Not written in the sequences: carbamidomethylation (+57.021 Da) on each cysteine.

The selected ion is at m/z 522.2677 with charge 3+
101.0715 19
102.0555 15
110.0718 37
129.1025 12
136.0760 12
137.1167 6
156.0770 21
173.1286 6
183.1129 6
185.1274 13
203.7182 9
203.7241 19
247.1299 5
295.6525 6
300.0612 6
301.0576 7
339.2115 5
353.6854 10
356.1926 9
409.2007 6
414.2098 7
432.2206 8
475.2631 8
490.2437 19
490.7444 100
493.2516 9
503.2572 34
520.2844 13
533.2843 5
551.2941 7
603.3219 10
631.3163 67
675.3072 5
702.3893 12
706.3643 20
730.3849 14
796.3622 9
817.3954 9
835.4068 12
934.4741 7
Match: RTSSAQVEGGVHSLH (0.99)
Formula: C64H105N23O23
Error: +3.8 ppm
Bonds covered: 8 of 14
Protein: Inosine-5'-monophosphate dehydrogenase 2 (IMPDH2, P12268)
Observed mass: 1563.781 Da
Annotation: imm Q = 101.0715; imm E = 102.0555; imm H = 110.0718; y1 = 156.0770; y4(2+) = 247.1299; y7(2+) = 353.6854; y3 = 356.1926; y8-H2O(2+) = 409.2007; b4-H2O = 414.2098; b4 = 432.2206; a5 = 475.2631; y4 = 493.2516; b5 = 503.2572; a6 = 603.3219; b6 = 631.3163; a7 = 702.3893; y7 = 706.3643; b7 = 730.3849; y8-H2O = 817.3954; y8 = 835.4068; y9 = 934.4741

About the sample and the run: The biological source of the sample is Homo sapiens. Recorded for this sample: strain: HEK293; material: cells; method: SILAC labelling; fraction: 02. The method of fragmentation was HCD.